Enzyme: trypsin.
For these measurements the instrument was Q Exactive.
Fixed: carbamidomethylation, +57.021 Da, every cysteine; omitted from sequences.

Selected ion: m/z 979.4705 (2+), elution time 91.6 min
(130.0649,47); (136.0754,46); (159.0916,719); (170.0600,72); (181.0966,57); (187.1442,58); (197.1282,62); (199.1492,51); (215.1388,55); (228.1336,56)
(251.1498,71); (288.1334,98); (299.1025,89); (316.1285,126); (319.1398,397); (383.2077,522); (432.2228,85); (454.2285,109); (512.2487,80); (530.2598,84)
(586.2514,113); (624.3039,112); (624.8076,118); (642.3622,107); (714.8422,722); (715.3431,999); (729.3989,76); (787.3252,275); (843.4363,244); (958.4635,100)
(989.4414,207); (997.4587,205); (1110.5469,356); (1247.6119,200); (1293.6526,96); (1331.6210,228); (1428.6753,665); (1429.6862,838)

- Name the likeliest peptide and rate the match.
  LTWEPPEFDGGSPILHY, high, 99%

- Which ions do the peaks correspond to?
  136.0754 = imm(Y), 159.0916 = imm(W), 187.1442 = a2, 197.1282 = b2-H2O, 215.1388 = b2, 251.1498 = internal LH, 288.1334 = internal TW, 316.1285 = internal WE, 319.1398 = y2, 383.2077 = b3-H2O, 432.2228 = y3, 512.2487 = b4-H2O, 530.2598 = b4, 586.2514 = internal PPEFD, 642.3622 = y5, 714.8422 = y13++, 715.3431 = y13++ 13C, 729.3989 = y6, 843.4363 = y8, 958.4635 = y9, 1331.6210 = y12, 1428.6753 = y13, 1429.6862 = y13 13C

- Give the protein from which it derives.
  Titin (Ttn, A2ASS6), residues 16287 to 16303.

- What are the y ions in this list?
  y2, y3, y5, y6, y8, y9, y12 and y13.

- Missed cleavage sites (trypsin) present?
  No, none.